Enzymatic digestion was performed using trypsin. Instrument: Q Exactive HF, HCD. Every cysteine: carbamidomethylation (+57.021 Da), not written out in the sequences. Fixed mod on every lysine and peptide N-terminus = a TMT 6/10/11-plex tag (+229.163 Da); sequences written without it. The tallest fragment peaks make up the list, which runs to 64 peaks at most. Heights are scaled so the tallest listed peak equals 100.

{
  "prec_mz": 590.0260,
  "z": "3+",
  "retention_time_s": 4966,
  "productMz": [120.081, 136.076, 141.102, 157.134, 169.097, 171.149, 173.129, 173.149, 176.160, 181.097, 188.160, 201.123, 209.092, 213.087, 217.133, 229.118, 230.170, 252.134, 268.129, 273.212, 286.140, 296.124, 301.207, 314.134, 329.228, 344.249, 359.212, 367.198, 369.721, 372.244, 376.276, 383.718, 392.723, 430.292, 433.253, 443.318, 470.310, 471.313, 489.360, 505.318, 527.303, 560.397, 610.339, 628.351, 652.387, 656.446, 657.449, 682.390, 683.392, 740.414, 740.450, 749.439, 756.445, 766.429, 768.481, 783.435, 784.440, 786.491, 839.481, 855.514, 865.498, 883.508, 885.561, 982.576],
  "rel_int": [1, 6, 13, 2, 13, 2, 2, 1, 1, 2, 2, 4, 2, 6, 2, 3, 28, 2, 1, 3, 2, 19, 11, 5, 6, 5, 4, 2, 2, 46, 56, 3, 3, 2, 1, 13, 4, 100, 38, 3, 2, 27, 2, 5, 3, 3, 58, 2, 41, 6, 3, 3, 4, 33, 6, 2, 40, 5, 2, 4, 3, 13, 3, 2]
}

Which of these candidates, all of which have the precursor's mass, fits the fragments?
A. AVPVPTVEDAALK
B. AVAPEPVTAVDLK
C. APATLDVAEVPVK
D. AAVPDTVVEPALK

Option D: AAVPDTVVEPALK.

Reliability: 99%
Identified fragments:
mz,ion
471.313,b3
657.449,y4
376.276,y1
372.244,b2
683.392,b5
784.440,b6
489.360,y2
766.429,b6-H2O
230.170,whole tag
560.397,y3
296.124,int(PDT-H2O)
443.318,a3
141.102,int(PA-CO)
883.508,b7
169.097,int(PA)
301.207,b1
213.087,int(PD)
768.481,y5-H2O
329.228,y4++
314.134,int(PDT)
344.249,a2
786.491,y5
201.123,int(TV)
756.445,a6
855.514,a7
273.212,a1
229.118,int(VE)
865.498,b7-H2O
885.561,y6
982.576,b8
173.129,int(TV-CO)